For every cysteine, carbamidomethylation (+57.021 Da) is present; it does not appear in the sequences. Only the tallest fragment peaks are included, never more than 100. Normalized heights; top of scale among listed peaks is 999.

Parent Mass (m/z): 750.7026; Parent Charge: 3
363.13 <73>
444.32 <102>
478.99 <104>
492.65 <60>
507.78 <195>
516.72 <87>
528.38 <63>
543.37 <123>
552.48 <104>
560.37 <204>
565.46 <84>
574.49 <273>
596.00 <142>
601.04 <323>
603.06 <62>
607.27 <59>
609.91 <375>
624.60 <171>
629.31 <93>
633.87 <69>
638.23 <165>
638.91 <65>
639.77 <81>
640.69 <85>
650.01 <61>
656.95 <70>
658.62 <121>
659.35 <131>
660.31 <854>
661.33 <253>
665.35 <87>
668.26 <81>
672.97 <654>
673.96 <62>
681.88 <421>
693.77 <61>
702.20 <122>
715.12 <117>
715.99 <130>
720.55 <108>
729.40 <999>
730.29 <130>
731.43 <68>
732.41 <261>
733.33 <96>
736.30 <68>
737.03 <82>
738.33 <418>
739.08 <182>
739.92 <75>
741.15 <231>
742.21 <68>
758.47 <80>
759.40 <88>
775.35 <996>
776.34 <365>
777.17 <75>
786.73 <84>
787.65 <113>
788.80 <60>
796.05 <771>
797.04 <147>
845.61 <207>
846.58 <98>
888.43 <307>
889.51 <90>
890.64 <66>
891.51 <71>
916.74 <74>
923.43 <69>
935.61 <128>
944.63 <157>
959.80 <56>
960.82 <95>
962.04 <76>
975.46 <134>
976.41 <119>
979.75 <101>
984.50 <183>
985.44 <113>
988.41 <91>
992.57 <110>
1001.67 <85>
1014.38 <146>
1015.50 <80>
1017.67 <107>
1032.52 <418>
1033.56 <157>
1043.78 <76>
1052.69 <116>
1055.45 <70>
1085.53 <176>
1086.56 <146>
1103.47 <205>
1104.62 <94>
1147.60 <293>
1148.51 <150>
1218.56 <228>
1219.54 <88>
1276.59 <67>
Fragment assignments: 363.13 y3 | 516.72 y10(2+) | 552.48 y11(2+) | 574.49 b9(2+) | 609.91 b10(2+) | 633.87 y12(2+) | 638.23 b11(2+) | 660.31 y6 | 661.33 y6+i | 672.97 b12-H2O(2+) | 681.88 b12(2+) | 729.40 b13-H2O(2+) or a6 | 738.33 b13(2+) | 775.35 y7 | 776.34 y7+i | 796.05 b14(2+) | 888.43 y8 | 889.51 y8+i | 935.61 b17-H2O(2+) | 944.63 b17(2+) | 975.46 y9 | 984.50 b8 | 985.44 b8+i | 988.41 b18(2+) | 1001.67 y18(2+) | 1032.52 y10 | 1033.56 y10+i | 1052.69 b19(2+) | 1103.47 y11 | 1104.62 y11+i | 1147.60 b9 | 1148.51 b9+i | 1218.56 b10 | 1219.54 b10+i
Best candidate: TFEELHNLYAGSLDPSLSEK (very high, 99%)
Mods: none; Molecular formula: C100H152N24O35; Monoisotopic mass: 2249.0852 Da; Error: +0.3 ppm; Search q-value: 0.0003; Organism: Ceratopteris richardii; Precursor neutral mass: 2249.086 Da; Residues whose order the peaks leave open: T1-F2, E3-L8, P15-L17

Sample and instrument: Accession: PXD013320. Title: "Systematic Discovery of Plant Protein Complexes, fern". The sample was sourced from Ceratopteris richardii. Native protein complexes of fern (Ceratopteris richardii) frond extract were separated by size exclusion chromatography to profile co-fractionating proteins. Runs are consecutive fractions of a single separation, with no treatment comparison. The proteins had been digested by trypsin. Spectra were acquired on Orbitrap Fusion. Expect fragment mass errors of up to 0.5 m/z.